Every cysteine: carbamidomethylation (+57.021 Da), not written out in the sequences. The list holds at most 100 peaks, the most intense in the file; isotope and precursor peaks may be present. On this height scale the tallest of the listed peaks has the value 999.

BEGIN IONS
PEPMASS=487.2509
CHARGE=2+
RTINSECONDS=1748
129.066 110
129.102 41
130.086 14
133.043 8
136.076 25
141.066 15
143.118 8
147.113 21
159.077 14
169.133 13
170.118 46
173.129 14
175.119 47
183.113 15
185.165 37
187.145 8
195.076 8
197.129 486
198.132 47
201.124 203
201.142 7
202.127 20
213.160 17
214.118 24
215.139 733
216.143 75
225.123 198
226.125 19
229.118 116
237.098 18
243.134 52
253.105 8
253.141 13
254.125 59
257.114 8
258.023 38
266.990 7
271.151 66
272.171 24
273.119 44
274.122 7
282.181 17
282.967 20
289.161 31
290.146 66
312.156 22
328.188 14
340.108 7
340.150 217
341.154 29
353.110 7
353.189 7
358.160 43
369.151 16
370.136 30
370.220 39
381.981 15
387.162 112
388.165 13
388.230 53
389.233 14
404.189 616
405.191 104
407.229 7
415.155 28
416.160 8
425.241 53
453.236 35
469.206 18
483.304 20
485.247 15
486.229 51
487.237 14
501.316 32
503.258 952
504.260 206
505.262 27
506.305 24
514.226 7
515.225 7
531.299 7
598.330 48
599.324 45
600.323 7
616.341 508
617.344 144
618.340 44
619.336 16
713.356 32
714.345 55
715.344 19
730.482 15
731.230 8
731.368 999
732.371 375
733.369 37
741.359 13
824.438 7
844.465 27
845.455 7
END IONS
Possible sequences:
1. EIDLVNRD: 99%
Calculated mass: 972.4876 Da
Precursor mass error: -0.4 ppm
Intensity explained: 78%
Bond coverage: 5 of 7
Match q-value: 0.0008
Neutral mass: 972.487 Da
Order not fixed by the main ion series: E1-I2, R7-D8
Assigned peaks:
290.15 → y2
404.19 → y3
503.26 → y4
616.34 → y5
731.37 → y6
243.13 → b2
358.16 → b3
273.12 → y2-NH3
387.16 → y3-NH3
485.25 → y4-H2O
598.33 → y5-H2O
713.36 → y6-H2O
714.35 → y6-NH3
225.12 → b2-H2O
340.15 → b3-H2O
453.24 → b4-H2O
215.14 → a2
185.17 → LV-CO internal
201.12 → ID-CO internal
213.16 → LV internal
214.12 → VN internal
229.12 → ID internal
271.15 → NR internal
328.19 → DLV internal
370.22 → VNR internal
483.30 → LVNR internal
202.13 → ID-CO internal M+1
216.14 → a2 M+1
226.13 → b2-H2O M+1
274.12 → y2-NH3 M+1
341.15 → b3-H2O M+1
388.17 → y3-NH3 M+1
405.19 → y3 M+1
504.26 → y4 M+1
505.26 → y4 M+2
617.34 → y5 M+1
715.34 → y6-NH3 M+1
732.37 → y6 M+1
733.37 → y6 M+2

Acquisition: The analysed material came from Homo sapiens. Sample details: material: lens fiber cells; extract: urea-insoluble fraction. Digest: trypsin. Setup: Q Exactive, HCD.